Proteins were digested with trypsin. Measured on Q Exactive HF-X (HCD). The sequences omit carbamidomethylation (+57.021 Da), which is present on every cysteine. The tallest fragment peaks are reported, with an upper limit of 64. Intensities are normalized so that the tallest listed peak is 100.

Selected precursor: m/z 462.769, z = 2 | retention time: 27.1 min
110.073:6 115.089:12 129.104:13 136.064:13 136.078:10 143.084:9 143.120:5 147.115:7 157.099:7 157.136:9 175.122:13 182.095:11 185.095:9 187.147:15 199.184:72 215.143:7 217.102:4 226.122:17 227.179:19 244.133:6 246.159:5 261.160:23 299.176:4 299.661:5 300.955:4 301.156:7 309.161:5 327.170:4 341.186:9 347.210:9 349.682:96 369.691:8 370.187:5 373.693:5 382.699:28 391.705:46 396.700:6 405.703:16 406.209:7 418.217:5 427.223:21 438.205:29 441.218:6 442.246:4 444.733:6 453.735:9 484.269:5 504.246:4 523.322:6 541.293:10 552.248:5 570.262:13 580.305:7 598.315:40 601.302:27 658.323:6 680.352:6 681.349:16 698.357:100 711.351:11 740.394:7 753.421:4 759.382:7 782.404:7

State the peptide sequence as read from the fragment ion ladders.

Neutral mass 923.523 Da (precursor m/z 462.769, 2+).

With water plus a proton (19.018) as the starting point, the y ladder from the C-terminus reads:
y1 147.115: +128.097 = K
y2 261.160: +114.045 = N
y4 504.246: +243.086 = possibly D + Q, or E + N, or G + W
y5 601.302: +97.056 = P
y6 698.357: +97.055 = P
Subtract the last y ion from the whole peptide (MH+): 226.17 = perhaps L/I + L/I

The steps fix <226.17>PP<243.086>NK, where a mass stands for residues that they leave open.

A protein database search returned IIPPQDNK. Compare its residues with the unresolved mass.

II accounts for the 226.17 gap (calc. 226.168).
QD accounts for the 243.086 gap (calc. 243.086).
The whole peptide comes to 923.508 Da, against 923.523 measured.

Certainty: secure
What each peak is: y1 = 147.115, y2 = 261.160, y4 = 504.246, y5 = 601.302, y5++ = 301.156, y6 = 698.357, y6++ = 349.682, b2 = 227.179, y1-H2O = 129.104, y2-NH3 = 244.133, y6-H2O = 680.352, a2 = 199.184, internal PPQD = 438.205, internal PPQDN = 552.248